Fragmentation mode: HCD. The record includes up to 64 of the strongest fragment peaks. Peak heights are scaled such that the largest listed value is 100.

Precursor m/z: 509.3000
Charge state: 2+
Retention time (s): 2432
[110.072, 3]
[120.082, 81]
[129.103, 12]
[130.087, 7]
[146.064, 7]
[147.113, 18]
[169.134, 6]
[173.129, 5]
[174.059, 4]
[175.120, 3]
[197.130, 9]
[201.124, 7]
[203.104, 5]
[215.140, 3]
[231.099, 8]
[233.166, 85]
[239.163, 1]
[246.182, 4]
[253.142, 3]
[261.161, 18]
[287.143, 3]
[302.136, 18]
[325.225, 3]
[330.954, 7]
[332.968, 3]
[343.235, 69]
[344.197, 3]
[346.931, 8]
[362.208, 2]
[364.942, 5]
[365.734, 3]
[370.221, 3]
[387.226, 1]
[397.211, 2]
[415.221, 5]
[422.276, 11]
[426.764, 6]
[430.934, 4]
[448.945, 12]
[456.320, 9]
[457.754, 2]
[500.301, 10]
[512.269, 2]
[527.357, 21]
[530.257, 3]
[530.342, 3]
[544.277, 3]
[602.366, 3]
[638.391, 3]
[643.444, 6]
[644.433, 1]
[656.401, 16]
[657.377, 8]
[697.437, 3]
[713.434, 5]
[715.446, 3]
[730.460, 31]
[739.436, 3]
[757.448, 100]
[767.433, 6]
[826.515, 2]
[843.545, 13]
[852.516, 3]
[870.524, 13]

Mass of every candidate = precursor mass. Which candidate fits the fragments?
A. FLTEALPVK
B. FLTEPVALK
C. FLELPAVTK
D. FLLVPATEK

Option: A; peptide: FLTEALPVK. How many b and y ions does each candidate match? 9 for A, 7 for B, 4 for C and 4 for D.

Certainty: 90%
Peak identities: {"F immonium": 120.082, "y1-H2O": 129.103, "y1-NH3": 130.087, "y1": 147.113, "int PV-CO": 169.134, "int PV": 197.130, "int TE-CO": 203.104, "int LT": 215.140, "int TE": 231.099, "a2": 233.166, "y2": 246.182, "b2": 261.161, "int TEA": 302.136, "y3-H2O": 325.225, "y3": 343.235, "b3-H2O": 344.197, "b3": 362.208, "y7-H2O(2+)": 370.221, "int LTEA": 415.221, "y8-H2O(2+)": 426.764, "y4": 456.320, "p-H2O(2+)": 500.301, "y5": 527.357, "b5-H2O": 544.277, "y6-H2O": 638.391, "y6": 656.401, "y7-H2O": 739.436, "y7": 757.448, "y8-H2O": 852.516}